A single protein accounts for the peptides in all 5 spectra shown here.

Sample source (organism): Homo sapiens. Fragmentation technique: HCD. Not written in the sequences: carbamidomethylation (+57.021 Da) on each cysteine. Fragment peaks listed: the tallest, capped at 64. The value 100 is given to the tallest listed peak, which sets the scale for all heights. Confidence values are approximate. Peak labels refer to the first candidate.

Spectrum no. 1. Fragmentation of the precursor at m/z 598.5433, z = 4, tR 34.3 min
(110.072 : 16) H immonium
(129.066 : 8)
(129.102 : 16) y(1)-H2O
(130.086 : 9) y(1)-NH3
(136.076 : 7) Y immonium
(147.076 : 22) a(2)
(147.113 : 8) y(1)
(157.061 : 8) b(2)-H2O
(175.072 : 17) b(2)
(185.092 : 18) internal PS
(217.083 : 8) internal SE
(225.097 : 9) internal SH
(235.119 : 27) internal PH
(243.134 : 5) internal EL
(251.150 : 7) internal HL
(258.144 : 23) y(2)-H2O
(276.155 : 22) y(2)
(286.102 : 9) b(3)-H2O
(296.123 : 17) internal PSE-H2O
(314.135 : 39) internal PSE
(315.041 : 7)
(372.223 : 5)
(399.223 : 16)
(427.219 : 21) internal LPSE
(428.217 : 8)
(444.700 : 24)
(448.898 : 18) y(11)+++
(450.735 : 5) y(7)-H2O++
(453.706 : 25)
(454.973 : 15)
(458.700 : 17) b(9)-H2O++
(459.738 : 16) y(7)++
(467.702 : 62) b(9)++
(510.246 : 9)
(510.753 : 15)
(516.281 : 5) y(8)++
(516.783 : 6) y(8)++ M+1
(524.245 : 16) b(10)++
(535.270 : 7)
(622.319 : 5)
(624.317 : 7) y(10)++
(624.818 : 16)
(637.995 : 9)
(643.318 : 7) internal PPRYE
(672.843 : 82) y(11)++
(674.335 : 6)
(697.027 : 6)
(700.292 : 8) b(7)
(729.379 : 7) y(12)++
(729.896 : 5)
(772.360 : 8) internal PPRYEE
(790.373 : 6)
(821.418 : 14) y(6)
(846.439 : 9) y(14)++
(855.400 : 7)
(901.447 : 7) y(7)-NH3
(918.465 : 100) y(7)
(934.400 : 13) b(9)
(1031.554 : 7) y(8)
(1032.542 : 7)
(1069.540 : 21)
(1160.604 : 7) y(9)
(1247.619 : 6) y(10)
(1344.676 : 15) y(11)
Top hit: SSEASHTPHLPSELPPRYEEK
Certainty: almost certain, 99%

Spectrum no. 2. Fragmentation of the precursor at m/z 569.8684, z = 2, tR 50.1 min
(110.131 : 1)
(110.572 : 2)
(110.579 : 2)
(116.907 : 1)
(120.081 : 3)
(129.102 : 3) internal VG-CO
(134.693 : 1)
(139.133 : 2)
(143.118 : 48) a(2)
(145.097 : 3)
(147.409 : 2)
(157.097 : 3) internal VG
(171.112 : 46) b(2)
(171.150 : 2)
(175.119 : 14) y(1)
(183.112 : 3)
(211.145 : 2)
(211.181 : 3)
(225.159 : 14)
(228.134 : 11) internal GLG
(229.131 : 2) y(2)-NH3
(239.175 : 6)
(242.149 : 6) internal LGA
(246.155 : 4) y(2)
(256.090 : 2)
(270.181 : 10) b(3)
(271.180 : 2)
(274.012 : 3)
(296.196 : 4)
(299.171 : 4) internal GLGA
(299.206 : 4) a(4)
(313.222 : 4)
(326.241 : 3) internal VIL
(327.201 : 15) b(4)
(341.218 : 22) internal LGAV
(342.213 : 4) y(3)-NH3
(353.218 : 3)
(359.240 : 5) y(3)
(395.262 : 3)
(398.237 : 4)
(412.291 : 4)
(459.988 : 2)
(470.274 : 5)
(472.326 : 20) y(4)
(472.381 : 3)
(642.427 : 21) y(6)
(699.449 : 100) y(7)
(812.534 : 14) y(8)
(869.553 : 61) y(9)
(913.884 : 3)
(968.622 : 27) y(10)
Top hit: AVVGLGAVILAR
Certainty: almost certain, 99%

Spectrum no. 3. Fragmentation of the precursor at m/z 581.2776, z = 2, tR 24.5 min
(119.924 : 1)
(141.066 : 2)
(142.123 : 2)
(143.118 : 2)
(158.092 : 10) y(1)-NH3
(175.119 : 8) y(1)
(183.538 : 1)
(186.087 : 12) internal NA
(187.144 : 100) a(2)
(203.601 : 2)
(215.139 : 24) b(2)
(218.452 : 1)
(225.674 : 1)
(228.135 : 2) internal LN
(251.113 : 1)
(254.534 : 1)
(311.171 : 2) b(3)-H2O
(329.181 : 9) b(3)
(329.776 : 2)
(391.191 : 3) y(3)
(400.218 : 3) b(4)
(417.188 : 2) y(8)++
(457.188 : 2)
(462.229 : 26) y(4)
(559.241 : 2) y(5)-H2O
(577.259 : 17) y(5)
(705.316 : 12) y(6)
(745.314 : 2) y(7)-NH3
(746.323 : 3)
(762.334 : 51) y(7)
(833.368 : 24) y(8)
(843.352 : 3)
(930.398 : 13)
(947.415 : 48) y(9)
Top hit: TLNAGQDASER
Certainty: almost certain, 99%

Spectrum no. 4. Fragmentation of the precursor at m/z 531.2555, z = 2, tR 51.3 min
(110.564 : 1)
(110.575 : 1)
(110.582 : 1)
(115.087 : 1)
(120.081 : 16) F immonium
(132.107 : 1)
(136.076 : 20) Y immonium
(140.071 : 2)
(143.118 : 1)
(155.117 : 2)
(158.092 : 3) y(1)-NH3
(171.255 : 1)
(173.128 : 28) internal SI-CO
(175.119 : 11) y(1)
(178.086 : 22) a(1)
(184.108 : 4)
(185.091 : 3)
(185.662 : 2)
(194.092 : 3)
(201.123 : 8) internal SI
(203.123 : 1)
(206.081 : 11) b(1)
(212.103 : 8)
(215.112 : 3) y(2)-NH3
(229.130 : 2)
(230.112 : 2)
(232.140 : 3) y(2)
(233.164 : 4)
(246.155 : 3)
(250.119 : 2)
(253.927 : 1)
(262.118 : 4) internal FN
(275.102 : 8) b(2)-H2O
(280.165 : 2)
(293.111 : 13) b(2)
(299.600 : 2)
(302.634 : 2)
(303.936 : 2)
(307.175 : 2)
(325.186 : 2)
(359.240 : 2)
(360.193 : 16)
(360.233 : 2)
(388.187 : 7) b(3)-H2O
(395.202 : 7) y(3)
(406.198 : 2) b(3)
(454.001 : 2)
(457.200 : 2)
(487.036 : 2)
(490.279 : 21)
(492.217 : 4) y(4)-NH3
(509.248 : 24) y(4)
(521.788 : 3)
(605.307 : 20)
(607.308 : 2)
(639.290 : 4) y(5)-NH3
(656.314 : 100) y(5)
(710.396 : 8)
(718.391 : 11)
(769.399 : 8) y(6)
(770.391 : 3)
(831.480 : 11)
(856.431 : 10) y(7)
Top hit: [+42.0106]-YSIFNYGR
Certainty: almost certain, 99%

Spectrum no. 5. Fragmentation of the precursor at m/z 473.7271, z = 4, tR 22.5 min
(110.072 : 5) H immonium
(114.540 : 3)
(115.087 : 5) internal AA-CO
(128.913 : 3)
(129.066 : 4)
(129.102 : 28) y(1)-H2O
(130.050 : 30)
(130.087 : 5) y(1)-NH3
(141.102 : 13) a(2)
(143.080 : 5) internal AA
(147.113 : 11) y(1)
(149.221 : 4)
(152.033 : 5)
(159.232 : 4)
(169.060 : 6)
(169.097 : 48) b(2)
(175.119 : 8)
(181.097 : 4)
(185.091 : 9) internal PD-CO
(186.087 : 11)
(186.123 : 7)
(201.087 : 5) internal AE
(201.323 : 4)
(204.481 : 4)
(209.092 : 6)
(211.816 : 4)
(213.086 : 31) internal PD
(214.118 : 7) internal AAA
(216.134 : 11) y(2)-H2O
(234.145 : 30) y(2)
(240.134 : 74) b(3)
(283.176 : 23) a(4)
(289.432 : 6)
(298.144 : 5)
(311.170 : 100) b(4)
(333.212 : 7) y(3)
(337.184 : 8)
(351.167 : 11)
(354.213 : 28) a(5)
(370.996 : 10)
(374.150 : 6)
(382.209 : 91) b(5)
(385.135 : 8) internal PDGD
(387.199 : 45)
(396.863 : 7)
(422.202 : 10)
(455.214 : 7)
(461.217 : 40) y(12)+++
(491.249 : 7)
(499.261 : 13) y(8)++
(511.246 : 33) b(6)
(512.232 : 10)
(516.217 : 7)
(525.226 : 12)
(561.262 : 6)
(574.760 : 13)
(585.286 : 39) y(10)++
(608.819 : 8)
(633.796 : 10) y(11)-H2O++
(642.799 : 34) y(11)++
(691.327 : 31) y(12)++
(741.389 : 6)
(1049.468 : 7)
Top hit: PAAAAEPDGDQQDRHVSK
Certainty: almost certain, 99%

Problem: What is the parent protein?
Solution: Transmembrane protein 171 (TMEM171, Q8WVE6).

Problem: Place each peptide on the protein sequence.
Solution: PAAAAEPDGDQQDRHVSK (3-20), AVVGLGAVILAR (67-78), TLNAGQDASER (188-198), YSIFNYGR (255-262), SSEASHTPHLPSELPPRYEEK (287-307).

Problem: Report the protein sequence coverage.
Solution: Coverage by residue: 70 of 324 (22%).